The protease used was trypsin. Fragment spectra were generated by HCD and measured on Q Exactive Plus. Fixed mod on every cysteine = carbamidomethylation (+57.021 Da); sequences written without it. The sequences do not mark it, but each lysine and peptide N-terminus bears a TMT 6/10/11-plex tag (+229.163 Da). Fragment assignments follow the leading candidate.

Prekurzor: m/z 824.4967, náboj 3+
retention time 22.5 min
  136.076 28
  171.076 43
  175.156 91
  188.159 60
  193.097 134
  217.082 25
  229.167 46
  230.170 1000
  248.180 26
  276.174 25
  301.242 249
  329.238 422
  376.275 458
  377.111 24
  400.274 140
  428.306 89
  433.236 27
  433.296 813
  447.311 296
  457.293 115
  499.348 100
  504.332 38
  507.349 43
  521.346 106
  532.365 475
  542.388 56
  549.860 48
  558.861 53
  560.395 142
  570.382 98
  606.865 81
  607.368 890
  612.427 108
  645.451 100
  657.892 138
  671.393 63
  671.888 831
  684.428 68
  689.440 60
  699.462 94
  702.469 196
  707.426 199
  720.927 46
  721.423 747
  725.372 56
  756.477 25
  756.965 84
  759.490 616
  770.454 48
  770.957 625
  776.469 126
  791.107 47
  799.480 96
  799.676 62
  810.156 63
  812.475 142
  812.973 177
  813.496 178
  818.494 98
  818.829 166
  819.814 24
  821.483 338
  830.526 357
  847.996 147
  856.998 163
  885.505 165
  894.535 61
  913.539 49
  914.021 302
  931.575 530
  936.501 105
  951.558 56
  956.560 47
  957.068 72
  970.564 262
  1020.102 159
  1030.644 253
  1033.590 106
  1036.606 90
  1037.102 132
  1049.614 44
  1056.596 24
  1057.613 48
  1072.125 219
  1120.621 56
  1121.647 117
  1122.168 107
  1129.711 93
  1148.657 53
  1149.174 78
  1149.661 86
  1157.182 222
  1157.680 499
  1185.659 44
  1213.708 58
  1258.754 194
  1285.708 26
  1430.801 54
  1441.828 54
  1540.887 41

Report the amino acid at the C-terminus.
Lysine, symbol K.

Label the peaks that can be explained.
y1 +K 376.275, y2 +G 433.296, y3 +V 532.365, y4 +L 645.451, y5 +G 702.469, y6 +G 759.490, y7 +A 830.526, y8 +T 931.575, y9 +V 1030.644, y10 +V 1129.711, y11 +E 1258.754, y13 +GD 1430.801, y14 2+ +K 894.535, y15 2+ +N 951.558, y17 2+ +GL 1036.606, y18 2+ +A 1072.125, b1 +V 329.238, b2 +A 400.274, b3 +G 457.293, b4 +L 570.382, b5 +N 684.428, b6 2+ +K 521.346, b7 2+ +G 549.860, b8 2+ +D 607.368, b9 2+ +E 671.888, b10 +V 1441.828, b10 2+ 721.423, b11 2+ +V 770.957, b12 2+ +T 821.483, b13 2+ +A 856.998, b14 2+ +G 885.505, b15 2+ +G 914.021, b16 2+ +L 970.564, b17 2+ +V 1020.102, y7-NH3 813.496, b12-H2O 2+ 812.475, b12-NH3 2+ 812.973, b13-H2O 2+ 847.996, a1 301.242, a4 542.388, precursor-H2O 3+ 818.494, precursor-NH3 3+ 818.829, cleaved tag 230.170, y17 2+ 13C 1037.102

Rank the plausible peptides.
VAGLNKGDEVVTAGGLVGK - near certain

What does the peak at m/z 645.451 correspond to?
The peak at m/z 645.451 comes from y4, that is, the last 4 residues (LVGK), charge 1+.